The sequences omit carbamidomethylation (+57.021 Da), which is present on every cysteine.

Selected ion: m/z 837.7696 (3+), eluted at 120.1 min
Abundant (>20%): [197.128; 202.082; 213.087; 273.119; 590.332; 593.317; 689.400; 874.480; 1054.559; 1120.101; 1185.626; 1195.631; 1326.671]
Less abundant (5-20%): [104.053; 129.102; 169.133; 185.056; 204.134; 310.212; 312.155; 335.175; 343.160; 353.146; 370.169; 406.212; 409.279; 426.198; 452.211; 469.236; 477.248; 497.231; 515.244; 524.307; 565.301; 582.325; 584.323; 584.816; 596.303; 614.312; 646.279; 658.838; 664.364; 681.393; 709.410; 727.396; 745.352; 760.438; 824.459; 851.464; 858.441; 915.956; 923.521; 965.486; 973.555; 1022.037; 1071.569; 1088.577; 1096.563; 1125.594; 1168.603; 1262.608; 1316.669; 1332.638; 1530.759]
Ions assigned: 204.134 [y2], 335.175 [y3], 406.212 [y4], 477.248 [y5], 590.332 [y6], 689.400 [y7], 760.438 [y8], 874.480 [y9], 973.555 [y10], 1088.577 [y11], 1185.626 [y12], 593.317 [y12^2], 1316.669 [y13], 658.838 [y13^2], 1530.759 [y15], 858.441 [y17^2], 915.956 [y18^2], 965.486 [y19^2], 1022.037 [y20^2], 1071.569 [y21^2], 1120.101 [y22^2], 202.082 [b2], 273.119 [b3], 370.169 [b4], 469.236 [b5], 582.325 [b6], 681.393 [b7], 1096.563 [b11], 1195.631 [b12], 1326.671 [b13], 129.102 [y1-18], 1168.603 [y12-17], 185.056 [b2-17], 353.146 [b4-17], 452.211 [b5-17], 565.301 [b6-17], 664.364 [b7-17], 169.133 [internal-PV-28], 197.128 [internal-PV], 213.087 [internal-PD], 310.212 [internal-PVL], 312.155 [internal-PDV], 409.279 [internal-PVLV], 426.198 [internal-PDVN], 497.231 [internal-PDVNA], 524.307 [internal-PVLVD], 596.303 [internal-PDVNAV], 104.053 [imm. M]
Proposed peptide: SNAPVLVDGKDVMPDVNAVLAAMGK
Confidence: 99%
Also possible: none close
Mods: none; Elemental formula: C108H183N29O35S2; Monoisotopic mass: 2510.2873 Da; Error: -0.1 ppm; Neutral mass: 2510.287 Da

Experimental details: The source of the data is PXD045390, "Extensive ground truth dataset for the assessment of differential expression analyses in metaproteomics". enzyme=trypsin. Recorded with HCD fragmentation (instrument: Orbitrap Exploris 480).